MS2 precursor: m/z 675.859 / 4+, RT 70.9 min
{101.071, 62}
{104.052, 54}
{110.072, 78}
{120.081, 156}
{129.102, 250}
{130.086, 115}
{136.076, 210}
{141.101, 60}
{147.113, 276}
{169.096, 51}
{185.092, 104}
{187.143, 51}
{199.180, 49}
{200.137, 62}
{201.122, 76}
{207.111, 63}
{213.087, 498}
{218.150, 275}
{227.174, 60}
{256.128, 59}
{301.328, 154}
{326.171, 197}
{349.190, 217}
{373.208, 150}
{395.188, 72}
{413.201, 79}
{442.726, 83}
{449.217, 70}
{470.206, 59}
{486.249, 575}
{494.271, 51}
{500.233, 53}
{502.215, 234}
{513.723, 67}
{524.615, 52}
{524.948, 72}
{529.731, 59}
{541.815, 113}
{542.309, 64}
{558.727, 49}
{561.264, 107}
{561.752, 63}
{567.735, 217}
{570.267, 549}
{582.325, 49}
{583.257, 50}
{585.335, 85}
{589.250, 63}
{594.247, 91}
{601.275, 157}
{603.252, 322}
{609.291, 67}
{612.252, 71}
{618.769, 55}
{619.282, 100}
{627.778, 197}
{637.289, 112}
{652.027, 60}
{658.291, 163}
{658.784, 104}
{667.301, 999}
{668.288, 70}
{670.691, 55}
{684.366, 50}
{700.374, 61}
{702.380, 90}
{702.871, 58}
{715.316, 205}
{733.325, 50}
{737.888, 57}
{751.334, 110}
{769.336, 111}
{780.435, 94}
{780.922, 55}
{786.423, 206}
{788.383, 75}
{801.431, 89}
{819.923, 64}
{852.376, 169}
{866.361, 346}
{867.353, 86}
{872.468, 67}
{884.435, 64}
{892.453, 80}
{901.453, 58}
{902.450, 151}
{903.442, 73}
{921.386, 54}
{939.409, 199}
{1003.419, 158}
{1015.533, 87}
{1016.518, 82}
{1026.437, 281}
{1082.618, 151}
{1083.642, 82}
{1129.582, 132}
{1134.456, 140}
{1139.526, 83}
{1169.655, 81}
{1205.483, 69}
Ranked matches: {"LGQMRSQTLNPASFSPLATQAKPEK": "high"}
Intensity explained: 20%; Backbone bonds with an ion: 11 of 24; Protein: Afadin (Afdn, Q9QZQ1); Species: Mus musculus; Measured neutral mass: 2699.407 Da; Order taken from the database: L1-T8, S13-F14, P16-L17, T19-K22, P23-E24
Identified fragments: 101.07: imm Q, 104.05: imm M, 120.08: imm F, 129.10: y1-H2O, 130.09: y1-NH3, 147.11: y1, 373.21: y3, 442.73: b8-H2O^2, 524.62: y15^3, 524.95: y15^3 13C, 541.82: y10^2, 585.34: y11^2, 702.38: y13^2, 737.89: y14^2, 786.42: y15^2, 801.43: y7, 872.47: y8, 884.44: b8-H2O, 902.45: b8, 1015.53: b9, 1082.62: y10, 1129.58: b10, 1169.66: y11

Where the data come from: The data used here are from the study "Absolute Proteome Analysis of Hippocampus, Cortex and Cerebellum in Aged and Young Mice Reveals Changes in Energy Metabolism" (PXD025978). Sample origin: Mus musculus. Sample conditions: strain: C57BL/10J; extract: SDS lysate, MED FASP LysC and trypsin digest. Enzyme: trypsin. Instrument: Q Exactive HF, HCD.